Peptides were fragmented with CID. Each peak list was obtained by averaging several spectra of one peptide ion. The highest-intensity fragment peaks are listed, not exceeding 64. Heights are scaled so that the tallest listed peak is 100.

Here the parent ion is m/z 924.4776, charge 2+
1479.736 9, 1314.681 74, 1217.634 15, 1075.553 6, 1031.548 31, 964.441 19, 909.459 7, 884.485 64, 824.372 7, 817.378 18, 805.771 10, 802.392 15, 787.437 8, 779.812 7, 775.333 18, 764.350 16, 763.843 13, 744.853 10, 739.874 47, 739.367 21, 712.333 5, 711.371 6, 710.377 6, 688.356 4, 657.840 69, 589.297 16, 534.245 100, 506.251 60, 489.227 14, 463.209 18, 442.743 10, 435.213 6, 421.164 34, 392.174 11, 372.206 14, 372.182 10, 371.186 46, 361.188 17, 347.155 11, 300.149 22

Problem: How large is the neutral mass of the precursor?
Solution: M = (m/z − 1.00728) × 2 = 1846.941 Da.

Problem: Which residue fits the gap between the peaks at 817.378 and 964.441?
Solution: Here the gap is 147.063, a match for phenylalanine (F) with its residue mass of 147.068.

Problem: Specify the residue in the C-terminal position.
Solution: Arginine (R)

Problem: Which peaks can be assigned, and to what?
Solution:
y2: 361.188
y4: 589.297
y5: 688.356
y6: 787.437
y7: 884.485
y7^2+: 442.743
y8: 1031.548
y9: 1217.634
y10: 1314.681
y10^2+: 657.840
y11^2+: 739.367
b3: 300.149
b4: 371.186
b5: 534.245
b7: 817.378
b8: 964.441
a5: 506.251
DAAY internal: 421.164
PVVLDW internal: 710.377

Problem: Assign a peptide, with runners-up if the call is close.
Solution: LDAAYPWFPVVLDWR
Confidence in the match: near certain, 99%

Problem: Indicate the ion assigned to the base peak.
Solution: m/z 534.245 corresponds to b5, i.e. the first 5 residues (LDAAY), charge 1+.

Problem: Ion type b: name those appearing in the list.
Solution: b3, b4, b5, b7 and b8.

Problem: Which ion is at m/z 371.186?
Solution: It is b4 at m/z 371.186: the first 4 residues (LDAA), charge 1+.

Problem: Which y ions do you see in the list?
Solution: y2, y4, y5, y6, y7, y8, y9, y10 and y11.